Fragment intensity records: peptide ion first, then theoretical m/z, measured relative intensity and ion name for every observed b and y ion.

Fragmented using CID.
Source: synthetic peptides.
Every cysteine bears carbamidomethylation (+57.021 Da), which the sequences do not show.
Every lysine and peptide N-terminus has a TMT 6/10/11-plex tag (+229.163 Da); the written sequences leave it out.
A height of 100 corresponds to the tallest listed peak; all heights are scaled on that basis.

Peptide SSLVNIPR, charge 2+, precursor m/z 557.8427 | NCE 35
175.119	9	y1+
272.172	18	y2+
317.202	13	b1+
385.256	6	y3+
399.745	3	y7++
404.234	12	b2+
499.299	13	y4+
517.318	35	b3+
598.367	15	y5+
616.387	29	b4+
711.451	13	y6+
730.430	100	b5+
798.483	31	y7+
843.514	79	b6+
940.567	8	b7+

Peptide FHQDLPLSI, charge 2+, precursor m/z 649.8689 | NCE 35
219.134	2	y2+
379.195	7	b4++
429.271	41	y4+
435.737	25	b5++
484.264	51	b6++
514.298	4	b2+
540.806	59	b7++
542.355	6	y5+
584.322	42	b8++
642.356	4	b3+
757.383	12	b4+
785.440	2	y7+
870.467	100	b5+
1080.604	2	b7+

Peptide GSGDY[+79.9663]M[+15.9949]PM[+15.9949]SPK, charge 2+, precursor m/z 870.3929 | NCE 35
287.192	3	b1+
374.224	5	b2+
376.276	14	y1+
431.245	5	b3+
473.328	62	y2+
546.272	54	b4+
560.361	26	y3+
597.760	12	y7++
707.396	2	y4+
727.301	2	y10++
789.302	100	b5+
804.449	28	y5+
936.337	23	b6+
951.484	3	y6+
1033.390	2	b7+
1180.425	10	b8+
1194.514	22	y7+
1267.457	8	b9+
1364.510	2	b10+
1366.562	4	y9+
1453.594	2	y10+

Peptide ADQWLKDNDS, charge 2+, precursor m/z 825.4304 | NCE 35
301.207	2	b1+
416.234	21	b2+
544.293	4	b3+
600.861	12	b6++
617.817	1	y8++
658.374	58	b7++
715.396	9	b8++
730.372	6	b4+
772.909	100	b9++
807.405	22	y5+
843.456	3	b5+
920.489	5	y6+
1106.568	3	y7+
1234.627	8	y8+
1349.653	3	y9+

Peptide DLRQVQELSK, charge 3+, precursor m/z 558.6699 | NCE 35
188.642	1	y1++
307.695	13	b3++
345.197	46	b1+
371.724	9	b4++
376.276	15	y1+
417.250	1	y5++
421.258	6	b5++
458.281	6	b2+
463.308	45	y2+
485.288	13	b6++
530.814	2	y7++
576.392	36	y3+
606.351	10	b8++
608.864	3	y8++
614.382	4	b3+
649.867	8	b9++
665.406	100	y9++
705.434	22	y4+
742.441	2	b4+
833.493	9	y5+
841.509	2	b5+
932.561	4	y6+
969.568	2	b6+
1060.620	3	y7+
1098.610	3	b7+
1211.695	2	b8+

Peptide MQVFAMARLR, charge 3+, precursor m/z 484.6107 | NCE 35
175.119	20	y1+
258.174	2	y4++
288.203	8	y2+
323.694	14	y5++
359.213	20	y6++
361.211	23	b1+
432.747	14	y7++
444.304	9	y3+
489.269	31	b2+
515.341	19	y4+
546.311	22	y9++
582.815	98	b8++
588.338	100	b3+
639.357	56	b9++
646.382	17	y5+
717.419	17	y6+
735.406	28	b4+
806.443	25	b5+
864.487	3	y7+
937.484	2	b6+
1008.521	2	b7+

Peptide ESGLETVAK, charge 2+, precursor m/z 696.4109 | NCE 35
359.213	54	b1+
376.276	63	y1+
446.245	31	b2+
447.313	89	y2+
503.266	32	b3+
546.381	42	y3+
616.350	54	b4+
647.429	94	y4+
745.393	94	b5+
776.472	57	y5+
846.441	48	b6+
889.556	19	y6+
945.509	58	b7+
946.577	54	y7+
1016.546	60	b8+
1033.609	100	y8+

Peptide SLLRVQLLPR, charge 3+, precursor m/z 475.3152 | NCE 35
175.119	8	y1+
272.172	14	y2+
317.202	4	b1+
350.239	26	b4++
363.237	1	y6++
385.256	20	y3+
399.774	3	b5++
430.286	18	b2+
441.288	4	y7++
463.803	13	b6++
498.340	33	y4+
520.345	46	b7++
543.370	16	b3+
554.372	8	y9++
576.887	100	b8++
625.413	16	b9++
626.398	35	y5+
725.467	17	y6+
1039.682	2	b7+

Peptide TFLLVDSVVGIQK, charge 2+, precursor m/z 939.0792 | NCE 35
331.218	8	b1+
376.276	25	y1+
478.286	22	b2+
504.334	30	y2+
591.370	42	b3+
617.418	16	y3+
674.440	82	y4+
700.440	1	y11++
704.454	62	b4+
773.508	62	y5+
803.523	54	b5+
872.577	23	y6+
918.550	100	b6+
959.609	83	y7+
1005.582	28	b7+
1074.636	61	y8+
1104.650	26	b8+
1173.704	40	y9+
1203.719	48	b9+
1260.740	20	b10+
1286.788	36	y10+
1373.824	20	b11+
1399.872	12	y11+
1501.883	14	b12+
1546.941	12	y12+

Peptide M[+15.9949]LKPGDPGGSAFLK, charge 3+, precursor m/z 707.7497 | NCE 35
376.276	2	y1+
489.360	2	y2+
503.300	1	y8++
558.828	100	b6++
636.428	2	y3+
637.851	1	y11++
743.410	1	b11++
816.945	2	b12++
873.022	2	y13++
1005.593	46	y8+